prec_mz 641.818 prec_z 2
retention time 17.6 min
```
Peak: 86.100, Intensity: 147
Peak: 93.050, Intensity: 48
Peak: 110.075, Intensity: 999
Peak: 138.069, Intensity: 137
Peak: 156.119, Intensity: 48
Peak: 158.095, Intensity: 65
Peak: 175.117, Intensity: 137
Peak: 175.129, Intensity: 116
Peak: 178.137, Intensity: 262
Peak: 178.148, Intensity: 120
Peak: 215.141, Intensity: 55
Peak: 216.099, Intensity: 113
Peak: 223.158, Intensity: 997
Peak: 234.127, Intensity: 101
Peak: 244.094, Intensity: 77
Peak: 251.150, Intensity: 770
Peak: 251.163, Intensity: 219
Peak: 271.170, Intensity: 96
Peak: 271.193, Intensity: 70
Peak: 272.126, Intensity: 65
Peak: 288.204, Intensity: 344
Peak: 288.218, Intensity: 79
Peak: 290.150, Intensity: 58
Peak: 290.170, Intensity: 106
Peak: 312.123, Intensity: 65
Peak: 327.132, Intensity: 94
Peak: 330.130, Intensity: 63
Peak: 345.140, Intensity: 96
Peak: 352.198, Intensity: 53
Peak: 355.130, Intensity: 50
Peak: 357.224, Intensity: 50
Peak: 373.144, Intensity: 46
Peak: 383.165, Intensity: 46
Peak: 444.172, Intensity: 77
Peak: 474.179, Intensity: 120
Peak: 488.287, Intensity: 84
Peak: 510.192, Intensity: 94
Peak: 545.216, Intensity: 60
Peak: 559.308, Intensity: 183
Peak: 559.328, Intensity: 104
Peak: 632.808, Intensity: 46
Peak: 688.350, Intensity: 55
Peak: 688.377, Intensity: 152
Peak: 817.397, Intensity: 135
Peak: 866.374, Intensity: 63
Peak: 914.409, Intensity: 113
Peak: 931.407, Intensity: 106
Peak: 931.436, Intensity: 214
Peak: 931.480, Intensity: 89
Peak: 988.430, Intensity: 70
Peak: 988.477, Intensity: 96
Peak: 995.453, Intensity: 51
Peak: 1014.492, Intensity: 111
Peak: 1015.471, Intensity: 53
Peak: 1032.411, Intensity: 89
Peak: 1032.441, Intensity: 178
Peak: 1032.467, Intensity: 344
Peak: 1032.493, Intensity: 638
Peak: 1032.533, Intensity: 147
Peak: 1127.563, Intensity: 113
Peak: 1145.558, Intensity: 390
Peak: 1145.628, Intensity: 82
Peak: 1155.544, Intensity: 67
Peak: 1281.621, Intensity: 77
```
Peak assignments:
158.095 → y1-NH3
175.117 → y1
216.099 → internal-TN
223.158 → a2
244.094 → internal-NE
251.150 → b2
272.126 → internal-EAA
288.204 → y2
327.132 → internal-TNE-H2O
330.130 → internal-EEA
345.140 → internal-TNE
352.198 → b3
444.172 → internal-NEEA
488.287 → y4
559.328 → y5
632.808 → parent-H2O(2+)
688.350 → y6
817.397 → y7
914.409 → y8-NH3
931.436 → y8
995.453 → b9
1014.492 → y9-H2O
1015.471 → y9-NH3
1032.493 → y9
1127.563 → y10-H2O
1145.558 → y10
Proposed peptide: HLTNEEAAEIR (very high, 99%)
PTMs: none
Chemical formula: C53H87N17O20
Intensity explained: 51%
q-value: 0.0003
Observed mass: 1281.621 Da

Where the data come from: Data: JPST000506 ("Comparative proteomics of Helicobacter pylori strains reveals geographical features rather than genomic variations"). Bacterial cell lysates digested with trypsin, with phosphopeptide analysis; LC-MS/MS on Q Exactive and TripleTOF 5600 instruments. Recorded for this sample: organism: Helicobacter pylori. enzyme=trypsin.